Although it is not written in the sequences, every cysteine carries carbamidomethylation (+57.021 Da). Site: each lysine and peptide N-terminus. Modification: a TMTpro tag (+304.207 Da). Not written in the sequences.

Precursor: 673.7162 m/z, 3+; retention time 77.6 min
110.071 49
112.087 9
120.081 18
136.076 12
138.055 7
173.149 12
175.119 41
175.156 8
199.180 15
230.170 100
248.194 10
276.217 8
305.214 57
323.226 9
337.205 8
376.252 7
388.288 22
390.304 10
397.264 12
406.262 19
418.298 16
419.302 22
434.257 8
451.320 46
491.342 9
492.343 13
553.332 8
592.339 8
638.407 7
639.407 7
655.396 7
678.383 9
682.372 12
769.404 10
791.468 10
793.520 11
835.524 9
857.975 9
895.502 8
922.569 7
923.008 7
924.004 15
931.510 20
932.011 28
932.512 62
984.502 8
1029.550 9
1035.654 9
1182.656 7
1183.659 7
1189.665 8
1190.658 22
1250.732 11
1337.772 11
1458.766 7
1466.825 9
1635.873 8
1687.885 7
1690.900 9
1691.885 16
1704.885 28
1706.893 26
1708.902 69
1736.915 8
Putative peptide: TFESSQIESVKR 0.99
Calculated monoisotopic mass: 2018.1293 Da
Explained intensity: 24%
Cleavages seen: 8 of 11
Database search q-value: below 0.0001
Protein: Zinc finger CCCH domain-containing protein 13 (ZC3H13, Q5T200)
Protein positions: 1378-1389
Order not shown by the fragments: S5-Q6, S9-K11
Annotation: 175.119: y1, 793.520: y4, 397.264: y4(2+), 922.569: y5, 1035.654: y6, 1250.732: y8, 1337.772: y9, 1466.825: y10, 406.262: b1, 553.332: b2, 682.372: b3, 769.404: b4, 984.502: b6, 923.008: b11(2+), 112.087: imm(R-NH3), 120.081: imm(F), 305.214: whole tag

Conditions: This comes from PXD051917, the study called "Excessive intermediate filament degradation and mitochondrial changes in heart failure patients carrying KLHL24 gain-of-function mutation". This sample is of Homo sapiens origin. The proteins had been digested by trypsin. Fragmentation by HCD; spectra measured on Orbitrap Exploris 480.